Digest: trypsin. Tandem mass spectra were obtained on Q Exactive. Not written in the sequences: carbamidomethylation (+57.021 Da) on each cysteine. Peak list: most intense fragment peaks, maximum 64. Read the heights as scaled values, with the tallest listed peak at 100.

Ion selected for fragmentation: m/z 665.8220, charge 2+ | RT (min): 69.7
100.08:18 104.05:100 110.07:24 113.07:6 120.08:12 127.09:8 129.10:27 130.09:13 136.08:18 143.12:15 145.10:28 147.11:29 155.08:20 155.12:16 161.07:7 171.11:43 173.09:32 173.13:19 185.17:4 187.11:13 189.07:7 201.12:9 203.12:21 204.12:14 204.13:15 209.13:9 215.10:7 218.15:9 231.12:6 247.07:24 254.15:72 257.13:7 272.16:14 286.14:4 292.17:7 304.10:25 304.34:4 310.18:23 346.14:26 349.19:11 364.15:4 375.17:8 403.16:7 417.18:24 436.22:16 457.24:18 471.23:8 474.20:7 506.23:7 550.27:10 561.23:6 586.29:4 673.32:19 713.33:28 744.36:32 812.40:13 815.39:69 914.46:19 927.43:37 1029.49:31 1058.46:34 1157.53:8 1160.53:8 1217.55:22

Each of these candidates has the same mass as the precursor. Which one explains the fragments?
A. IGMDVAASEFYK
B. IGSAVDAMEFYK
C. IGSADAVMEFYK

A
b and y ions that find a matching peak: 13 for A, 7 for B and 7 for C.

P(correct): 99%
Fragment annotation:
104.05  imm M
120.08  imm F
129.10  y1-H2O
130.09  y1-NH3
136.08  imm Y
143.12  a2
147.11  y1
161.07  int GM-CO
171.11  b2
187.11  int DV-CO
189.07  int GM
215.10  int DV
247.07  int MD
286.14  int DVA
292.17  y2-H2O
304.10  int GMD
310.18  y2
346.14  int MDV
364.15  int SEF
403.16  int GMDV
417.18  b4
457.24  y3
586.29  y4
673.32  y5
744.36  y6
815.39  y7
914.46  y8
1029.49  y9
1160.53  y10
1217.55  y11